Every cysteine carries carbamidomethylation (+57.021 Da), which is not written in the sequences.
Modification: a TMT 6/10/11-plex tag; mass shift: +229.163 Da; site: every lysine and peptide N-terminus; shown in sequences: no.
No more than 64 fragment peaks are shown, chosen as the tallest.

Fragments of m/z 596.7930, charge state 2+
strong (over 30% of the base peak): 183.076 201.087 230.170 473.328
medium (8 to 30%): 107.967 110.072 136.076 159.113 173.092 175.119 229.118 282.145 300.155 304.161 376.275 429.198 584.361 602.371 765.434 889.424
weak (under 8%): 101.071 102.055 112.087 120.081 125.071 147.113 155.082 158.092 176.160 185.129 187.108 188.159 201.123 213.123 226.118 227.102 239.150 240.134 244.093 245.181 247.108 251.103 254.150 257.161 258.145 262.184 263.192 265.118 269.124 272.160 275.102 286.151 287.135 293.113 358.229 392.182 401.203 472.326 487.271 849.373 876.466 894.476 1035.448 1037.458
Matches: {"QEWTDER": 0.85, "something unlisted": 0.15}
Modifications: only the fixed ones
Explained intensity: 19%
Source protein: GRB2-associated-binding protein 3 (Gab3, Q8BSM5)
Protein positions: 585-591
Organism: Mus musculus
Precursor neutral mass: 1191.571 Da
Residues whose order the peaks leave open: W3-D5
Assigned peaks:
| m/z | ion |
|---|---|
| 101.071 | imm(Q) |
| 102.055 | imm(E) |
| 112.087 | imm(R-NH3) |
| 158.092 | y1-NH3 |
| 175.119 | y1 |
| 230.170 | cleaved tag |
| 286.151 | y2-H2O |
| 287.135 | y2-NH3 |
| 304.161 | y2 |
| 358.229 | b1 |
| 487.271 | b2 |
| 889.424 | b5 |

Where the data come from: Source species: Mus musculus. Recorded for this sample: material: CD4+ T cell blasts; extract: streptavidin affinity purification; mixed: p110δ-AviTag vs control pull-down, unstimulated vs TCR-stimulated. The proteins were cleaved with trypsin. Spectra were recorded on Q Exactive Plus using HCD fragmentation.